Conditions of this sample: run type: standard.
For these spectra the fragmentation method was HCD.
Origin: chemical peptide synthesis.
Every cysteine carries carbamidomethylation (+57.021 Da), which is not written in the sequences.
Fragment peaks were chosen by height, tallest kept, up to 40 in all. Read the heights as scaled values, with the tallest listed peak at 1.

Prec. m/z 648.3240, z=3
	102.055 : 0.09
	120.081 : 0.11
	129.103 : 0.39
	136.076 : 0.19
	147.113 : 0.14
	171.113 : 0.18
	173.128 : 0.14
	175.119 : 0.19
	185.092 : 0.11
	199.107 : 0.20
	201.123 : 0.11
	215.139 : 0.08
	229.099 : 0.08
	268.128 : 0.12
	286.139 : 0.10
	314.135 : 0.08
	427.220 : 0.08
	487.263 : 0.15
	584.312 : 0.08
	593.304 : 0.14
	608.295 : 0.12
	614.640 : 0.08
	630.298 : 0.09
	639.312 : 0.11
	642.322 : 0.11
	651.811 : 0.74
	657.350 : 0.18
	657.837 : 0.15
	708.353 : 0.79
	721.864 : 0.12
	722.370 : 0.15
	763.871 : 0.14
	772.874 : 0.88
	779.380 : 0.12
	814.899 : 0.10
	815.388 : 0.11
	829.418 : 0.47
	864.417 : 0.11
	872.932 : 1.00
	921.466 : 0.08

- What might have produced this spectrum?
  TPSLEISSNNQERPTNR, 99%

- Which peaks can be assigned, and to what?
  y(1)	175.119
y(4)	487.263
y(10)^2	608.295
y(11)^2	651.811
y(12)^2	708.353
y(13)^2	772.874
y(14)^2	829.418
y(15)^2	872.932
y(16)^2	921.466
y(16)^3	614.640
b(2)	199.107
b(3)	286.139
y(13)-H2O^2	763.871
y(15)-NH3^2	864.417
b(3)-H2O	268.128
a(2)	171.113
precursor-H2O^3	642.322
internal SL-CO	173.128
internal PS	185.092
internal SL	201.123
internal PSLE	427.220
imm(E)	102.055